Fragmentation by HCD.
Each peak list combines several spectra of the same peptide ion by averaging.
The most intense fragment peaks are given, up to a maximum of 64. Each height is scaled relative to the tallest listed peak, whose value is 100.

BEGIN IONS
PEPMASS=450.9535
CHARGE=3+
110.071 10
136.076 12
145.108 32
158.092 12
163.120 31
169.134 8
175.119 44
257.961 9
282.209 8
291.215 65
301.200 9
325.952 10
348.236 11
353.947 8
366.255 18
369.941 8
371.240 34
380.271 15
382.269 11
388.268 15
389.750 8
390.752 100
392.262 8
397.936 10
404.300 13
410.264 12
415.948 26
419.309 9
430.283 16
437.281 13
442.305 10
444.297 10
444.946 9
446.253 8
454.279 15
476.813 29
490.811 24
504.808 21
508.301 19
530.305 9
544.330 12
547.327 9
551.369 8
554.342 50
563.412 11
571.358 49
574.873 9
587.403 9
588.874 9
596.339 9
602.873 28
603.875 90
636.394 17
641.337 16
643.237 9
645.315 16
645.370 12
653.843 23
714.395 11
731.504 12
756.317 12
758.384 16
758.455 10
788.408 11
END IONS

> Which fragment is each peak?
- 110.071: immonium H
- 145.108: cleaved tag
- 158.092: y1-NH3+
- 175.119: y1+
- 371.240: y3+
- 390.752: y5++
- 444.946: precursor-H2O+++
- 490.811: b6++
- 504.808: y7++
- 508.301: y4+
- 554.342: y8++
- 571.358: b4+
- 588.874: b8++

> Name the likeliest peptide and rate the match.
[iTRAQ4plex]-VVIDK[iTRAQ4plex]HPVR
Estimated probability: 0.99
Close rivals: none